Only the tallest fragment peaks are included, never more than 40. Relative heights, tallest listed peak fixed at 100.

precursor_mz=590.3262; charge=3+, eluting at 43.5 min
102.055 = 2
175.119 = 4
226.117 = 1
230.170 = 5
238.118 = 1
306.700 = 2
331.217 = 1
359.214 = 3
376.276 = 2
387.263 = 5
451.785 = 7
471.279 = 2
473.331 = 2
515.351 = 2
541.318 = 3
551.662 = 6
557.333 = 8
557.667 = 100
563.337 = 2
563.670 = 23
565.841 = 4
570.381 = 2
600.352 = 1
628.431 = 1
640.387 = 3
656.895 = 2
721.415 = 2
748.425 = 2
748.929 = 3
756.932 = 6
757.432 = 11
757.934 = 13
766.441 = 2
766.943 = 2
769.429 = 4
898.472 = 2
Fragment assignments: 175.119 = y1 +R | 387.263 = y4^2 +QIK(+229.16) | 451.785 = y5^2 +E | 565.841 = y7^2 +VE | 359.214 = b1 +(+229.16)-E | 515.351 = y2-NH3 | 628.431 = y3-NH3 | 557.333 = y7-NH3^2 | 600.352 = y8-H3PO4^2 | 656.895 = y9-H3PO4^2 | 541.318 = b3-H3PO4 | 640.387 = b4-H3PO4 | 769.429 = b5-H3PO4 | 898.472 = b6-H3PO4 | 331.217 = a1 | 557.667 = p-H3PO4^3 | 102.055 = immonium E | 230.170 = intact tag
Peptide: (+229.16)-ELS(+79.97)VEEQIK(+229.16)R [99%]
Modifications: a TMT 6/10/11-plex tag on the N-terminus, phosphorylation on S3 and a TMT 6/10/11-plex tag on K9 | Calculated mass: 1767.9538 Da | Precursor mass error: +1.7 ppm | Share of listed intensity explained: 65% | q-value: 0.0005 | From protein: LIM domain and actin-binding protein 1 (Lima1, Q9ERG0) | Taxon: Mus musculus

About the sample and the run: Material from Mus musculus was analysed. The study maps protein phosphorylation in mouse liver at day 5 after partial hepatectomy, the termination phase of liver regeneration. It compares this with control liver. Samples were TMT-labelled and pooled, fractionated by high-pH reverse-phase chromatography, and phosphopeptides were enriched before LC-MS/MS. Digest: trypsin. The mass spectrometer used was Q Exactive Plus, with HCD as the fragmentation method.